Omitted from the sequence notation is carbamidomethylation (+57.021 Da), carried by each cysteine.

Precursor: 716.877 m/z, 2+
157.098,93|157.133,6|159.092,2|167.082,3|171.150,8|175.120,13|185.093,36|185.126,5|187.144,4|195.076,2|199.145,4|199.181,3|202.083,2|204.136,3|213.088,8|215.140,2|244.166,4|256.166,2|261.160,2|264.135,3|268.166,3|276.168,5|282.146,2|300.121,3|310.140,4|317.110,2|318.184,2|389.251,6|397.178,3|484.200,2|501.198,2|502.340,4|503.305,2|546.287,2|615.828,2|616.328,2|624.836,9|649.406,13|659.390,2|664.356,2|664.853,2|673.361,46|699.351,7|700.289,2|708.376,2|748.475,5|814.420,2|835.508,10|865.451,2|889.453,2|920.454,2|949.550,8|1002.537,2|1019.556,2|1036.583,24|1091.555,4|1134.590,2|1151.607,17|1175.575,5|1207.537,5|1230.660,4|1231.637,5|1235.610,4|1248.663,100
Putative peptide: SPPDSNSVFIITR
Estimated confidence: confident
Mods: none; Neutral mass: 1431.739 Da; Order taken from the database: none
Ions assigned: a_2 (157.098) | b_2-H2O (167.082) | y_1 (175.120) | b_2 (185.093) | internal-IT-CO (187.144) | internal-SN (202.083) | internal-PD (213.088) | internal-IT (215.140) | internal-FI (261.160) | b_3-H2O (264.135) | y_2 (276.168) | b_3 (282.146) | internal-PDS (300.121) | internal-PPD (310.140) | internal-DSN (317.110) | y_3 (389.251) | b_5 (484.200) | internal-PDSNS (501.198) | y_4 (502.340) | y_11-H2O++ (615.828) | y_11-H2O++ 13C (616.328) | y_11++ (624.836) | y_5 (649.406) | y_12-H2O++ (664.356) | y_12-NH3++ (664.853) | y_12++ (673.361) | y_6 (748.475) | y_7 (835.508) | y_8 (949.550) | y_9-NH3 (1019.556) | y_9 (1036.583) | y_10-NH3 (1134.590) | y_10 (1151.607) | y_11-H2O (1230.660) | y_11-NH3 (1231.637) | y_11 (1248.663)

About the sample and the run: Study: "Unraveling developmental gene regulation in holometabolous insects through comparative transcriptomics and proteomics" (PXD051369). Derived from Bombyx mori. The sample: material: whole animal; time: pupa, day 3 post-pupation; stage: pupa. The protease used was trypsin. Fragment spectra were generated by HCD and measured on Orbitrap Exploris 480.